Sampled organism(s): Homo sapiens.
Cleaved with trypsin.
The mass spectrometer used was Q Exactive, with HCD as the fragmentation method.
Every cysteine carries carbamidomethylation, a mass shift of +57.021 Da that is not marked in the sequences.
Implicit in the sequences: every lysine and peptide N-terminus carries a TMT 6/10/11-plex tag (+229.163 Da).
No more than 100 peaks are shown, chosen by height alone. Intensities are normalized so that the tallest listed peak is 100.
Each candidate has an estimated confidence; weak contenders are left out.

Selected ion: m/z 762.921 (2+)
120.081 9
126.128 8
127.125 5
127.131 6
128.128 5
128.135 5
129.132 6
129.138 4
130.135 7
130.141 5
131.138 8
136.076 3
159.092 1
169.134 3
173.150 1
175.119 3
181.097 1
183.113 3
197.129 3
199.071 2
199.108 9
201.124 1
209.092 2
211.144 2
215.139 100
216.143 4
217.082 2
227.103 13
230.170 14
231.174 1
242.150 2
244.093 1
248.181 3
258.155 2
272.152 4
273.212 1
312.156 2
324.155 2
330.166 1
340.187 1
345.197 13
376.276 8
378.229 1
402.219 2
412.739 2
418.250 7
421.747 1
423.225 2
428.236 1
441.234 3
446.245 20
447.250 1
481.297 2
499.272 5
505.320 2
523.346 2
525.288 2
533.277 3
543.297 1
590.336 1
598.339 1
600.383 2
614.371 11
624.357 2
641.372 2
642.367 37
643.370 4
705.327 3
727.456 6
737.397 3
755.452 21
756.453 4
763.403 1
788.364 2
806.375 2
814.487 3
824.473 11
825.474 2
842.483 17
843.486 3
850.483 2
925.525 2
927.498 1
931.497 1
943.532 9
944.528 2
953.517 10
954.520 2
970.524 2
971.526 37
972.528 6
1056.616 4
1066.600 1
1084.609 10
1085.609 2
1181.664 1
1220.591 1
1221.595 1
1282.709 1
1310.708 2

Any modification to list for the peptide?
No, none.

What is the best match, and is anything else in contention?
* DTPVLSELPEPV (confidence 0.99)

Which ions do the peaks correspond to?
126.128 reporter, 127.125 reporter, 127.131 reporter, 128.128 reporter, 128.135 reporter, 129.132 reporter, 129.138 reporter, 130.135 reporter, 130.141 reporter, 131.138 reporter, 181.097 int TP-H2O, 183.113 int LS-H2O, 197.129 y2-H2O, 199.071 int SE-H2O, 199.108 int TP, 201.124 int LS, 209.092 int PE-H2O, 211.144 int LP, 215.139 y2, 216.143 y2 13C, 217.082 int SE, 227.103 int PE, 230.170 tag ion, 231.174 tag ion 13C, 312.156 int LSE-H2O, 324.155 int PEP, 330.166 int LSE, 340.187 int ELP, 345.197 b1, 418.250 a2, 423.225 y4-H2O, 428.236 b2-H2O, 441.234 y4, 446.245 b2, 447.250 b2 13C, 525.288 b3-H2O, 543.297 b3, 614.371 a4, 624.357 b4-H2O, 642.367 b4, 643.370 b4 13C, 727.456 a5, 755.452 b5, 756.453 b5 13C, 814.487 a6, 824.473 b6-H2O, 825.474 b6-H2O 13C, 842.483 b6, 843.486 b6 13C, 943.532 a7, 944.528 a7 13C, 953.517 b7-H2O, 954.520 b7-H2O 13C, 971.526 b7, 972.528 b7 13C, 1056.616 a8, 1066.600 b8-H2O, 1084.609 b8, 1085.609 b8 13C, 1181.664 b9, 1282.709 a10, 1310.708 b10

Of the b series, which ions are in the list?
b1, b2, b3, b4, b5, b6, b7, b8, b9 and b10.

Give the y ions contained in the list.
y2 and y4.